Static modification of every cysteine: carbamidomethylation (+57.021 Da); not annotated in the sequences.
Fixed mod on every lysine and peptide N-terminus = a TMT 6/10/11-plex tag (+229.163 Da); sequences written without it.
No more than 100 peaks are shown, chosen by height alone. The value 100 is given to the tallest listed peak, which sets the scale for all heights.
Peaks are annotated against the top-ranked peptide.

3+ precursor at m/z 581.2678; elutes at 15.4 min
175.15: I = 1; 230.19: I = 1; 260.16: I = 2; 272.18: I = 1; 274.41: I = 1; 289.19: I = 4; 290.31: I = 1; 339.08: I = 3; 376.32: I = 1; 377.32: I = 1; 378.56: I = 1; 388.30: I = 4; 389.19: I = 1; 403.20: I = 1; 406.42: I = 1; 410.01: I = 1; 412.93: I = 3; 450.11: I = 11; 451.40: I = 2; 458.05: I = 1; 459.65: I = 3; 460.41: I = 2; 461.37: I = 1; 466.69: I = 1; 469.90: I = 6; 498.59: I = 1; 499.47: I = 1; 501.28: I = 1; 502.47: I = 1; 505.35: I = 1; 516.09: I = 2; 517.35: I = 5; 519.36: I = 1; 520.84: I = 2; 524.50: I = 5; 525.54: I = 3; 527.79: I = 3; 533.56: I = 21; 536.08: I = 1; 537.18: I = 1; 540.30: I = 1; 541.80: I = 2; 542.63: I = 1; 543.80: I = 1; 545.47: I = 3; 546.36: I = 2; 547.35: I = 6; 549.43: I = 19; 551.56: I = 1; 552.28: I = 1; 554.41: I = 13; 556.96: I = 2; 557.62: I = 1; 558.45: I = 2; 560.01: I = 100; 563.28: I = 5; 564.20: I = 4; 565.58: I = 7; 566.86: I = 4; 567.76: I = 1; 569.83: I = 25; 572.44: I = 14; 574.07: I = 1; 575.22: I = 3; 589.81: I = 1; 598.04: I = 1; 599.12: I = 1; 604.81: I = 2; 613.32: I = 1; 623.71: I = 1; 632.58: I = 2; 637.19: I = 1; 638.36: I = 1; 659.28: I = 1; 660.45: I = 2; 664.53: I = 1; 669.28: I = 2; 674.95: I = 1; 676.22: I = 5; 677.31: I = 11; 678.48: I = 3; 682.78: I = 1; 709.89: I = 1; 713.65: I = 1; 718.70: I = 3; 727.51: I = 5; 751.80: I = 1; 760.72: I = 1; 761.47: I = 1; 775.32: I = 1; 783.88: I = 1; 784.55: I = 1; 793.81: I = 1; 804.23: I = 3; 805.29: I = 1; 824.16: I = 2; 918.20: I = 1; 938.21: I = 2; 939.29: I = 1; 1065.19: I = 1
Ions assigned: 289.19 is y2; 388.30 is y3; 517.35 is y4; 677.31 is y5; 412.93 is y6^2; 469.90 is y7^2; 547.35 is b3; 727.51 is b10^2; 533.56 is b7^2 or y8^2; 389.19 is y3 isotope; 678.48 is y5 isotope
Suggested sequence: M[Oxidation]GIEQNM[Oxidation]CEVNR
Posterior probability: 0.99
Theoretical neutral mass: 1740.7796 Da | Mass error: +1.1 ppm | Explained intensity: 18% | Backbone bonds with an ion: 7 of 11 | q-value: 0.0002 | Species: Homo sapiens | Precursor neutral mass: 1740.782 Da | Residues the ladder does not order: M1-I3, E4-Q5, N11-R12

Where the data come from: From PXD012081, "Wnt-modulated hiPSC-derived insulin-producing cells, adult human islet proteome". This one is from Homo sapiens. Conditions of this sample: run type: fraction series; material: hiPSC-derived pancreatic endocrine cells and adult pancreatic islets (mixed in TMT pool); extract: basic pH reversed-phase peptide fraction. Peptides were produced with trypsin as the protease. Spectra were recorded on Orbitrap Fusion using CID fragmentation. Fragment masses are of low resolution, good to about 0.5 m/z.